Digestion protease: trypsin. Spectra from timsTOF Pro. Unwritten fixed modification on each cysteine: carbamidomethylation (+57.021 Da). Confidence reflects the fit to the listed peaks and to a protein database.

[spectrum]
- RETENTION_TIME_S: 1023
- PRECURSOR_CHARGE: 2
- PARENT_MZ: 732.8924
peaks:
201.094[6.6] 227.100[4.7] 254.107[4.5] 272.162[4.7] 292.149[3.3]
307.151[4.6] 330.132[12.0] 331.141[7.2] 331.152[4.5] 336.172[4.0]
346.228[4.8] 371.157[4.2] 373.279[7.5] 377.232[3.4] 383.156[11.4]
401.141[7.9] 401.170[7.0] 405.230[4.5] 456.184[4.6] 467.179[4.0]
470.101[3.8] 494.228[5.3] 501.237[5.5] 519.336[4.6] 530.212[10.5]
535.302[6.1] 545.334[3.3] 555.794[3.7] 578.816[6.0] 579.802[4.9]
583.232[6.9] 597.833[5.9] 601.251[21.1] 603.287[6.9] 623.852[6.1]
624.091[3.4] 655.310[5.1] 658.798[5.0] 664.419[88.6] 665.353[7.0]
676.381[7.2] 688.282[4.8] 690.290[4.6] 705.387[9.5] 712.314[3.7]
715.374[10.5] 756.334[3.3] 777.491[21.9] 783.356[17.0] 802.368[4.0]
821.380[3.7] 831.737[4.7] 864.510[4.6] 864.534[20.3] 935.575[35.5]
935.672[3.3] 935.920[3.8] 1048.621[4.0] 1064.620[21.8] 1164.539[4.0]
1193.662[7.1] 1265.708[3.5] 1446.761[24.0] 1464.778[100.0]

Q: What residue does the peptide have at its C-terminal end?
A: K, that is, lysine.

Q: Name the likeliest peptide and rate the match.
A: EAAEEASIPGHLIK
Estimated confidence: secure

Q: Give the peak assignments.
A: 272.162: ASI internal | 330.132: AEE internal | 373.279: y3 | 383.156: b4-H2O | 401.170: b4 | 405.230: IPGH internal | 530.212: b5 | 583.232: b6-H2O | 601.251: b6 | 623.852: y12-H2O^2 | 664.419: y6 | 688.282: b7 | 783.356: b8-H2O | 864.534: y8 | 935.575: y9 | 1064.620: y10 | 1193.662: y11 | 1464.778: precursor

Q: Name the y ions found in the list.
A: y3, y6, y8, y9, y10 and y11.

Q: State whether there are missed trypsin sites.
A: Zero missed sites.